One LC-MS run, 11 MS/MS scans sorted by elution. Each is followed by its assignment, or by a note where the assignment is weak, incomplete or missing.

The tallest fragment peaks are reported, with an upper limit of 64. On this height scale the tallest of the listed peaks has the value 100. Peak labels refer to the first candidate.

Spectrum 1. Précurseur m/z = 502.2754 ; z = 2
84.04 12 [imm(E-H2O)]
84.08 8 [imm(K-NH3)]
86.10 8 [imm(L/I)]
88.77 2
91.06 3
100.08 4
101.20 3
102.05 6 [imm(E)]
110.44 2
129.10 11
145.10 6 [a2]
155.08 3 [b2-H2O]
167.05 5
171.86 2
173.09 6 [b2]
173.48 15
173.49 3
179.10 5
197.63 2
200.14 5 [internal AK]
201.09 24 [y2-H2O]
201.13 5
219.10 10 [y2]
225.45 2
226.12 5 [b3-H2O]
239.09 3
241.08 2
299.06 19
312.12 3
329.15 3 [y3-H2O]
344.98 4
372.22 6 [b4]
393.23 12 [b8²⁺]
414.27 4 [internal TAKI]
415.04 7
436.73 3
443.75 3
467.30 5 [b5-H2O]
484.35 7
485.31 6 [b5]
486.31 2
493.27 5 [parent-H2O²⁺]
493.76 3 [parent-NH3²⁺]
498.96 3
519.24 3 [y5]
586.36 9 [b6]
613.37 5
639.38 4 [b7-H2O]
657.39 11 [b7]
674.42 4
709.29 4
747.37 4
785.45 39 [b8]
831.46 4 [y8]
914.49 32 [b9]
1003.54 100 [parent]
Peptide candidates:
- ATAKITAQEA	99%
Error: +1.7 ppm
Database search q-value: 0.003
Measured neutral mass: 1002.536 Da

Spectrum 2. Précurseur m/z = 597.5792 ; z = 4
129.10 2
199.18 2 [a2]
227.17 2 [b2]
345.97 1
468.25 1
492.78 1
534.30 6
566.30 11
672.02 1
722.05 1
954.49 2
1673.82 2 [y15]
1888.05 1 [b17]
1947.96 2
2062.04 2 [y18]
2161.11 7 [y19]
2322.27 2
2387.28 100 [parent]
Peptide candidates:
- ILVIKM[Oxidation]GVAAHKKSHEESHKE	60%
- something else	40%
Measured neutral mass: 2386.288 Da

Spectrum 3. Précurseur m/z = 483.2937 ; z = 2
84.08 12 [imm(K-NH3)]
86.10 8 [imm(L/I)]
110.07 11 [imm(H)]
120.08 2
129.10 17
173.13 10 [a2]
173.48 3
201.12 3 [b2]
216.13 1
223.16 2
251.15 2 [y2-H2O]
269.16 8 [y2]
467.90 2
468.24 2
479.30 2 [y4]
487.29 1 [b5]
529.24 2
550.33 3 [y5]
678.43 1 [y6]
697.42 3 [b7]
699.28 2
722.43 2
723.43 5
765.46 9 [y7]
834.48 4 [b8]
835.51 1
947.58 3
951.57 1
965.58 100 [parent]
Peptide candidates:
- SLSKAPIHL	99%
Error: +2.4 ppm
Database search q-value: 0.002
Measured neutral mass: 964.573 Da

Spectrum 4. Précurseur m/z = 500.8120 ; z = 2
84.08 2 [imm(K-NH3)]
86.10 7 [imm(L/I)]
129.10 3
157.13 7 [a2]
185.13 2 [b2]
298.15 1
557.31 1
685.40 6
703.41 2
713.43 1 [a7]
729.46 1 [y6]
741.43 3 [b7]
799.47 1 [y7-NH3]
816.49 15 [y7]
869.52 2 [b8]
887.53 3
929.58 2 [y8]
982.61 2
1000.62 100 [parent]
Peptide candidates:
- ALSARLEKL	70%
- IASNVQKKL	30%
Another sequence also explains some of the peaks.
Measured neutral mass: 999.609 Da

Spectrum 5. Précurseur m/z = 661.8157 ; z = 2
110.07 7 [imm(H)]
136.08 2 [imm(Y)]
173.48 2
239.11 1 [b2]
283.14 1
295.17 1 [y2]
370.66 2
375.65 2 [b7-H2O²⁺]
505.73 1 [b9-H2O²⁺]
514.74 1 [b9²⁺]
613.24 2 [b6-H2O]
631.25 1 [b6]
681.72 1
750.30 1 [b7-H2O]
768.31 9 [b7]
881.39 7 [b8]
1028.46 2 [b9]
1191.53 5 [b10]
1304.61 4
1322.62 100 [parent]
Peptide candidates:
- HTMSSSHLFYL	99%
Error: +3.3 ppm
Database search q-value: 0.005
Measured neutral mass: 1321.617 Da

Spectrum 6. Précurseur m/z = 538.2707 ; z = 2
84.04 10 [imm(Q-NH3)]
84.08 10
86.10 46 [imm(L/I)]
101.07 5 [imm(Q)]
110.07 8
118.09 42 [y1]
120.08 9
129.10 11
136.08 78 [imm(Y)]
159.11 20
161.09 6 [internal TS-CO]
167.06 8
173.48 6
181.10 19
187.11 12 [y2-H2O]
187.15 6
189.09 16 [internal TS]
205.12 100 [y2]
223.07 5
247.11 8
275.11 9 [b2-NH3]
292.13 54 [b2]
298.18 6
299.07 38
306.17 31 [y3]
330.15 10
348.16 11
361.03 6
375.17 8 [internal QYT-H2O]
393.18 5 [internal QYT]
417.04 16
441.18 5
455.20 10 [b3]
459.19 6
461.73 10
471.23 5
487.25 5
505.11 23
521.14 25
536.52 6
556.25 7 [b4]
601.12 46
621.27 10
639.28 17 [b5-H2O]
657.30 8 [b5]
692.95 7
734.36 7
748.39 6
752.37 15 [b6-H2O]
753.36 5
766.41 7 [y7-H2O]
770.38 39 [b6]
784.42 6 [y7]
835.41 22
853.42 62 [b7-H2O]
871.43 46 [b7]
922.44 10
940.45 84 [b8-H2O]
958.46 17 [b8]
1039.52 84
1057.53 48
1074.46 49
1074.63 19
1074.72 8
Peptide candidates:
- YQYTTLTSV	99%
Error: +3.3 ppm
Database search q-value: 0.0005
Measured neutral mass: 1074.527 Da

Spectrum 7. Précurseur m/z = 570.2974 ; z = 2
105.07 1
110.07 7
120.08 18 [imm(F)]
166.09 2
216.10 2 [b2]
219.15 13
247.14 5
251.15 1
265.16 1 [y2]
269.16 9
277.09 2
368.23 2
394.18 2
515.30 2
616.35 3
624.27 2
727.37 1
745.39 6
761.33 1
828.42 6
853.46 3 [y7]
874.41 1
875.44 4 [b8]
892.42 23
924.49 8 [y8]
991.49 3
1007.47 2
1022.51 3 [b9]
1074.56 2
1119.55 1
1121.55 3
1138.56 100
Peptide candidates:
- SQAGDRIFFV	90%
Error: +2.8 ppm
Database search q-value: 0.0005
Measured neutral mass: 1138.580 Da
Looks chimeric with: FVM[Oxidation]ETFVHL (2+, m/z 569.79): b2 247.14, y2 269.16, y3 368.23, b3 394.18, y4 515.30, y5 616.35, b5 624.27, y6 745.39, y7 892.42, y8 991.49, b8 1007.47

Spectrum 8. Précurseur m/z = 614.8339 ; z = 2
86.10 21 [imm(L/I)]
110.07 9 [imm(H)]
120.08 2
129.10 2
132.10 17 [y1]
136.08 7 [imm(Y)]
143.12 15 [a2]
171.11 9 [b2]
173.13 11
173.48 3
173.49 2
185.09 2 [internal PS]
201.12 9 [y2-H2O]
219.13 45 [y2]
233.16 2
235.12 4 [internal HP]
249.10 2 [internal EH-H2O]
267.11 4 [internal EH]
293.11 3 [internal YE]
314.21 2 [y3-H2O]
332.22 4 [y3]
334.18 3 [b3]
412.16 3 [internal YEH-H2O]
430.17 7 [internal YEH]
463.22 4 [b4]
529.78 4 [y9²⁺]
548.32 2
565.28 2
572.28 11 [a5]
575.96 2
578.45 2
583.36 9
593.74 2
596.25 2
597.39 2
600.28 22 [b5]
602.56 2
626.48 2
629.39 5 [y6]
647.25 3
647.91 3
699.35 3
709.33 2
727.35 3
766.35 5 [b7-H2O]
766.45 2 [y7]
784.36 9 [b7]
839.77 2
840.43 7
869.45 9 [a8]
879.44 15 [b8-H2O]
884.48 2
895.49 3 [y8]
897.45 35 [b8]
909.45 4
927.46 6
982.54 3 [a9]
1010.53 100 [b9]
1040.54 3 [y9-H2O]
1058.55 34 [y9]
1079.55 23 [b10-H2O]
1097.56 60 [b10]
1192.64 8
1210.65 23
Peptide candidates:
- AVYEHPSILSL	99%
Error: +2.7 ppm
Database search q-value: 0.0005
Measured neutral mass: 1227.653 Da

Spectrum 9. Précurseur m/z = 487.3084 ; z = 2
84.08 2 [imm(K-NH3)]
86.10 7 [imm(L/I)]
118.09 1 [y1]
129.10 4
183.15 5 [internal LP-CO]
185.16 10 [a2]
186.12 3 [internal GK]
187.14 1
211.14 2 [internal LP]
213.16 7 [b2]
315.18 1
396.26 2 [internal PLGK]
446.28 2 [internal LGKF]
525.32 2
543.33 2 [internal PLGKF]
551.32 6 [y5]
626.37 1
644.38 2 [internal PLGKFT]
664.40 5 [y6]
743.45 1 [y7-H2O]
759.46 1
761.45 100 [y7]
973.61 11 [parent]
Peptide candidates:
- VLPLGKFTV	98%
Error: +1.5 ppm
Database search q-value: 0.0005
Measured neutral mass: 972.602 Da

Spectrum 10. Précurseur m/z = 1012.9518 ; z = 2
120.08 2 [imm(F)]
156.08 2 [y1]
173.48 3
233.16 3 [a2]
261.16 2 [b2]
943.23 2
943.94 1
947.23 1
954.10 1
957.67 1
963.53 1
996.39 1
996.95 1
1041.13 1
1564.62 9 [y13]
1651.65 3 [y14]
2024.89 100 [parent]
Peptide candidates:
- FLLSPSDQEM[Oxidation]NEDFSLH	90%
Error: +2.8 ppm
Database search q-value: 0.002
Measured neutral mass: 2023.889 Da

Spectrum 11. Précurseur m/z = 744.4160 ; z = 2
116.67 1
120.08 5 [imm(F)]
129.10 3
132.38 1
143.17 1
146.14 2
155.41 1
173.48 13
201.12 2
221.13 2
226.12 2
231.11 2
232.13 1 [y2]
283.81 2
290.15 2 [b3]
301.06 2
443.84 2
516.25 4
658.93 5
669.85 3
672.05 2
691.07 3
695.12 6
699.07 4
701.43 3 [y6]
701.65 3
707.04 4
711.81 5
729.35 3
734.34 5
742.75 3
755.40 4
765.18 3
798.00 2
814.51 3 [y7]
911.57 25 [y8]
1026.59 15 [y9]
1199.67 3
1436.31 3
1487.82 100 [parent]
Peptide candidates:
- AAFTADPLSLLRNV	90%
Error: +2.1 ppm
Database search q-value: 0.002
Measured neutral mass: 1486.817 Da

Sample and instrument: Sample origin: Homo sapiens. Sample details: run type: fraction series; strain: SK-N-MC expressing HLA-A*02:01; material: cells; health: Ewing sarcoma; treatment: untreated; extract: HLA class I peptides (bb7.2 immunoprecipitation); fraction: 9. There was no protease digestion in this experiment. The peptides were measured on Orbitrap Fusion.